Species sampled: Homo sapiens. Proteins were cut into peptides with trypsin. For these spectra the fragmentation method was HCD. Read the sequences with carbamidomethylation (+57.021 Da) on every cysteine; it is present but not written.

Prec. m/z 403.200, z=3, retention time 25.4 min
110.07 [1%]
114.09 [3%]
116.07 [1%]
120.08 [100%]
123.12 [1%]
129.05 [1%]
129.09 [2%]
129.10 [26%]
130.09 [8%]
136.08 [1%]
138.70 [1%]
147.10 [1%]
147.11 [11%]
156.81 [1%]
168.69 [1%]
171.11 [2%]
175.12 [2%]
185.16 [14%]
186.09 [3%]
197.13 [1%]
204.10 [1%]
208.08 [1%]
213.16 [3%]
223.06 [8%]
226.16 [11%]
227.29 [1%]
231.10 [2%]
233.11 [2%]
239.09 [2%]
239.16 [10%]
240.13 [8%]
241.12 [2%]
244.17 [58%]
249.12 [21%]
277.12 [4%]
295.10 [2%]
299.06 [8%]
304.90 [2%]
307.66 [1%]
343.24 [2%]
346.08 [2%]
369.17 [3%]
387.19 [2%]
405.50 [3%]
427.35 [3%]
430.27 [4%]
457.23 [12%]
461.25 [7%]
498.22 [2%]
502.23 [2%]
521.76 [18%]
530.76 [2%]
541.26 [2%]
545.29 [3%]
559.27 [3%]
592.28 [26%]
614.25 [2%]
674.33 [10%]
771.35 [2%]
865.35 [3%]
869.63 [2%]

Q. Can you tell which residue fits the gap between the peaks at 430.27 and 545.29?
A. Delta = 115.02; match: aspartate (D) (residue mass 115.03).

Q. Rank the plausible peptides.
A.
1) FEEKEDSVPK 99%

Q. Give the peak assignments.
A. 120.08 -> imm. F; 129.10 -> y1-H2O; 130.09 -> y1-NH3; 147.11 -> y1; 197.13 -> int(VP); 226.16 -> y2-H2O; 244.17 -> y2; 249.12 -> a2; 277.12 -> b2; 343.24 -> y3; 369.17 -> int(EEK-H2O); 387.19 -> int(EEK); 430.27 -> y4; 457.23 -> y8-H2O^2; 521.76 -> y9-H2O^2; 530.76 -> y9^2; 545.29 -> y5; 674.33 -> y6; 865.35 -> b7

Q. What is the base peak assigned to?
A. m/z 120.08 is labelled imm. F, which refers to the immonium ion of phenylalanine.